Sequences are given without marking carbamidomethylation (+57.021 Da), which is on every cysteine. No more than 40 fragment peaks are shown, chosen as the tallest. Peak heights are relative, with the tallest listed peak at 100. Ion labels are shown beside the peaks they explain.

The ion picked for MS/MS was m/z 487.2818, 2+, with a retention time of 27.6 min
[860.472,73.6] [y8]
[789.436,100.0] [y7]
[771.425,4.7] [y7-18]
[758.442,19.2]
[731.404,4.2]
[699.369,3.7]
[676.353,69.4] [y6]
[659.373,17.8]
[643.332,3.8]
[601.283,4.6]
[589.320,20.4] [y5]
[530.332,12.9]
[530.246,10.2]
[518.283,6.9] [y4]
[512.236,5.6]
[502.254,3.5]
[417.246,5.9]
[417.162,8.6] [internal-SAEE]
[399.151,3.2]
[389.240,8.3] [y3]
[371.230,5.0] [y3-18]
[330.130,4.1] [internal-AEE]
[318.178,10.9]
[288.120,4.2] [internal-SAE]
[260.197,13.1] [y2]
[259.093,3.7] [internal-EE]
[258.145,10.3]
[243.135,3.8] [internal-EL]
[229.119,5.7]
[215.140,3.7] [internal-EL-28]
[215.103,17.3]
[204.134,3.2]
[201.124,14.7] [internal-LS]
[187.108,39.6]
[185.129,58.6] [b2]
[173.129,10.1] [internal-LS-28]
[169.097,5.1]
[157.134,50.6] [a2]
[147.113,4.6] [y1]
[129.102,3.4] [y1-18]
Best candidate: IALSAEELK [0.99]
PTMs: none
Calculated monoisotopic mass: 972.5492 Da
Bonds covered: 8 of 8
Organism: Ferrimicrobium acidiphilum
Observed mass: 972.549 Da
Likely also present: DVVELVNGK, 2+, precursor 486.77. Ions: y2 204.134, b2 215.103, y3 318.178, y4 417.246, y5 530.332, y6 659.373, y7 758.442

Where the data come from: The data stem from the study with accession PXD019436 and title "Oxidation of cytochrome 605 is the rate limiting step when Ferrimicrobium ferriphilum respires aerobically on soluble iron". Source organism: Ferrimicrobium acidiphilum DSM 19497. Sample conditions: strain: DSM 19497; material: cells. Protein digestion was performed with trypsin. The instrument in this experiment was Orbitrap Fusion; ions were fragmented by HCD.